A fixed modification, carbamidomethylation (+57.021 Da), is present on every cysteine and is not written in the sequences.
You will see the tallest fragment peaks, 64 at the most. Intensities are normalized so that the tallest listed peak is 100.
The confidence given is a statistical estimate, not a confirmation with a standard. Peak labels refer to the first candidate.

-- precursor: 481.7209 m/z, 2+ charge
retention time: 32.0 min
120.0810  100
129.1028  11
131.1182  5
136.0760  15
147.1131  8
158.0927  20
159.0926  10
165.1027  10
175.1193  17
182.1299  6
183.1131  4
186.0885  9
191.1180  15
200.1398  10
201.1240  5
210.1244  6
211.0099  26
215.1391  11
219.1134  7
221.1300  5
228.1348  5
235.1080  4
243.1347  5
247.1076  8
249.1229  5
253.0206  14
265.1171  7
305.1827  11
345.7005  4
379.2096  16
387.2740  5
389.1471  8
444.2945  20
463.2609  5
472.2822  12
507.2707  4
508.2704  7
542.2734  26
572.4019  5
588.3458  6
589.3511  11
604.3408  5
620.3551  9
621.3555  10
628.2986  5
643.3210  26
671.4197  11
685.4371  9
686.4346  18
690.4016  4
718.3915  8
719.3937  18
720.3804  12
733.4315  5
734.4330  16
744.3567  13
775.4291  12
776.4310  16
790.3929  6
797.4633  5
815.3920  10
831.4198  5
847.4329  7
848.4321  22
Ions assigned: 175.1193 [y1]; 379.2096 [y3]; 542.2734 [y4]; 643.3210 [y5]; 790.3929 [y6]; 158.0927 [y1-17]; 120.0810 [Imm-F]; 136.0760 [Imm-Y]
Peptide call: GDFTYFGR
Confidence: very high, 99%
Next best: nothing close
Modified residues: none; Calculated monoisotopic mass: 961.4294 Da; Mass error: -2.2 ppm; Intensity explained: 31%; Bonds covered: 5 of 7; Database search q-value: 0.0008; Observed mass: 961.427 Da; Residues whose order the peaks leave open: G1-D2, F6-G7

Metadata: Digested with trypsin. Spectra from LTQ Orbitrap Elite, fragmentation method HCD.